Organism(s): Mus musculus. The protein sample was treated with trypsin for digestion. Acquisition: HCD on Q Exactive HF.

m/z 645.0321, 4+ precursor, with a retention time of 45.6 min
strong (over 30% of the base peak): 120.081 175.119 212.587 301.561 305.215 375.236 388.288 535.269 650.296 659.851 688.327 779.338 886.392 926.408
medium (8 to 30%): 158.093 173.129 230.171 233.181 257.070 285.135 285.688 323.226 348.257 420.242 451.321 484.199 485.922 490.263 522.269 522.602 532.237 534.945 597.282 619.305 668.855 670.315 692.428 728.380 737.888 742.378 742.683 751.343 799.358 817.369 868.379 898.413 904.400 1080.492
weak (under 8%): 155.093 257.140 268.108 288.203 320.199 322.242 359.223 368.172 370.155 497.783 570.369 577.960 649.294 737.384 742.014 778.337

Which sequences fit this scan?
(tmtpro)-DDDEFHK(tmtpro)S(ph)ES(ph)EDSIR, probability 0.99

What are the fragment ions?
y1+	175.119
y2+	288.203
y3+	375.236
y4+	490.263
y5+	619.305
b1+	420.242
b2+	535.269
b3+	650.296
b4+	779.338
b5+	926.408
b6++	532.237
y1-NH3+	158.093
y6-H3PO4+	688.327
y7-H3PO4+	817.369
a4+	751.343
a5+	898.413
internal FH-CO	257.140
internal FH	285.135
internal HK(tmtpro)	570.369
Imm-F	120.081
tag ion	305.215